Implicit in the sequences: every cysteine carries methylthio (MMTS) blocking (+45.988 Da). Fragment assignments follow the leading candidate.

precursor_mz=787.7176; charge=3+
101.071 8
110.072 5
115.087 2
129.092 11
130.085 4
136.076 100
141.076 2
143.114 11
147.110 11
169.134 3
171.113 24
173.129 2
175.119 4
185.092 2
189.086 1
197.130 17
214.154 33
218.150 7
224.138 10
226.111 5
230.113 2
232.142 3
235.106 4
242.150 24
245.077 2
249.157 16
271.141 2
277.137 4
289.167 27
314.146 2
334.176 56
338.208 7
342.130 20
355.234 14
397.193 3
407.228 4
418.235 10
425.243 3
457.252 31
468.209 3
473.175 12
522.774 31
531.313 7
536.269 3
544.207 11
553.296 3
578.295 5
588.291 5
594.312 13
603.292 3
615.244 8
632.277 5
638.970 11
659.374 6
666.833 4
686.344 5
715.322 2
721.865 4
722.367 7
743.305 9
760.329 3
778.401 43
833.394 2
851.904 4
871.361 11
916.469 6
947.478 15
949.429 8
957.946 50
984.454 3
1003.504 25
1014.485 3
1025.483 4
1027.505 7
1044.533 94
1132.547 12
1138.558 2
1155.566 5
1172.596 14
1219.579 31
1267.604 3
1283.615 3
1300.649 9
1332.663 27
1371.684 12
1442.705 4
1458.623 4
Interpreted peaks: Q immonium (101.071) | H immonium (110.072) | Y immonium (136.076) | b_2 (171.113) | y_1 (175.119) | y_2 (232.142) | internal AY (235.106) | internal DE (245.077) | internal AAQ (271.141) | b_3 (334.176) | internal PDE (342.130) | y_4 (457.252) | y_9^2+ (522.774) | internal PDEMA (544.207) | internal PPQQH (588.291) | y_5 (594.312) | internal PDEMAA (615.244) | y_12^2+ (686.344) | y_13^2+ (721.865) | y_6 (722.367) | y_7-NH3 (833.394) | y_15^2+ (851.904) | y_8 (947.478) | y_17-NH3^2+ (949.429) | y_17^2+ (957.946) | y_18^2+ (1014.485) | y_9-NH3 (1027.505) | y_9 (1044.533) | y_10-NH3 (1155.566) | y_10 (1172.596) | y_11-NH3 (1283.615) | y_11 (1300.649) | y_12 (1371.684) | y_13 (1442.705)
Candidate sequences:
1. VAYIPDEMAAQQPPQQHPQGR, 99%
Theoretical neutral mass: 2360.1332 Da
Precursor error: -0.9 ppm
Explained intensity: 54%
Precursor neutral mass: 2360.131 Da
Residues the ladder does not order: V1-A2, P5-D6, E7-M8, P14-Q15, P18-Q19

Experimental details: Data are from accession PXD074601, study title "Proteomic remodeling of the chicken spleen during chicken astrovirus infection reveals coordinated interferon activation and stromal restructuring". The sample comes from Gallus gallus. The sample: strain: specific-pathogen-free White Leghorn; material: spleen; time: 4 days post-infection. Proteins were subjected to digestion with trypsin. What were the spectra measured on? Q Exactive.